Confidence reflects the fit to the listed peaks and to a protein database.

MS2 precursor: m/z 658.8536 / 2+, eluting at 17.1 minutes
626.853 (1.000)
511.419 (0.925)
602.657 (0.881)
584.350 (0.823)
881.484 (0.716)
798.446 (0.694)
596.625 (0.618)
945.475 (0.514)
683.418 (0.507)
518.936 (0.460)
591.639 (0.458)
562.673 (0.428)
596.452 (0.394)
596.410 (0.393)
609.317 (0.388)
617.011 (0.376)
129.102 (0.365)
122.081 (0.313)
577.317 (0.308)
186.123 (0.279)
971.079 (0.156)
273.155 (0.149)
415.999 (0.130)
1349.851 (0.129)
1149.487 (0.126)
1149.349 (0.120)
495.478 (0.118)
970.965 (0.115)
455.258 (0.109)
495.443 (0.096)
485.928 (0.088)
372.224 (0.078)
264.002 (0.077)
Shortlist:
1. VSGKM(+15.99)DVGPALAR [strong]
Formula: C55H97N17O18S
Calculated monoisotopic mass: 1315.6918 Da
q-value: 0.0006
Observed mass: 1315.693 Da
Order not shown by the fragments: S2-K4, G8-R13
Fragment annotation:
626.853 parent-CH4SO++
584.350 y6
881.484 y9-CH4SO
798.446 y8
945.475 y9
683.418 y7
609.317 y12++
577.317 y12-CH4SO++
273.155 internal SGK
455.258 b5-CH4SO
372.224 b4

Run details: Organism(s): Spironucleus salmonicida. Native anti-HA co-immunoprecipitation from wild-type and HA-CHC transgenic S. salmonicida trophozoites without cross-linking; SDS-PAGE, Instant blue staining, in-gel trypsin digestion; label-free LC-MS/MS on Orbitrap Fusion Lumos; Scaffold spectral-count filtering. Sample conditions: extract: native anti-HA co-immunoprecipitation eluate. Enzymatic digestion was performed using trypsin. The peptides were measured on Orbitrap Fusion Lumos.